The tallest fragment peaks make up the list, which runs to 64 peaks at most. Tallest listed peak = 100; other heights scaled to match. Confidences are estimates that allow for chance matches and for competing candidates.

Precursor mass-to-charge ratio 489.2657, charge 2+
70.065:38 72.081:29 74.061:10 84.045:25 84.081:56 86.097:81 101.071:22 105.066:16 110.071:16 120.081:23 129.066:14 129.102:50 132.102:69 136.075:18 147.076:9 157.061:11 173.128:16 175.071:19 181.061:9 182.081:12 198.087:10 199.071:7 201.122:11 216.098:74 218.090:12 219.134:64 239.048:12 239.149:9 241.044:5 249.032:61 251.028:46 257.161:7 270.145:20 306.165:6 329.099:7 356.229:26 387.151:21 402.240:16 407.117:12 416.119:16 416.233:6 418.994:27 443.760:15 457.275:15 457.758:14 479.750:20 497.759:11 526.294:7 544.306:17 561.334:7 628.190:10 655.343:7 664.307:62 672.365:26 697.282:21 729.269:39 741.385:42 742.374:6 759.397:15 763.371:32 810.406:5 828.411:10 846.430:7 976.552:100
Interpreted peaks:
- y1 +L, 132.102
- y2 +S, 219.134
- y3 +S, 306.165
- b2 +KQ, 257.161
- b3 +V, 356.229
- b4 +T, 457.275
- b5 +S, 544.306
- b6 +Q, 672.365
- b7 +S, 759.397
- b8 +S, 846.430
- y2-H2O, 201.122
- b2-H2O, 239.149
- b5-H2O, 526.294
- b6-NH3, 655.343
- b7-H2O, 741.385
- b7-NH3, 742.374
- b8-H2O, 828.411
- V immonium, 72.081
- T immonium, 74.061
- Q-NH3 immonium, 84.045
- K-NH3 immonium, 84.081
- L/I immonium, 86.097
- Q immonium, 101.071
Leading candidate: KQVTSQSSL
How sure: high
Calculated mass: 976.5189 Da; Explained intensity: 37%; Source protein: Nucleotide sugar transporter SLC35B4 (SLC35B4, Q969S0); Observed mass: 976.517 Da

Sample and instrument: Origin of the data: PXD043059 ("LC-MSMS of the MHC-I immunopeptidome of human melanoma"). The material is from Homo sapiens. These peptides were analyzed without prior protease digestion. Instrument | orbitrap.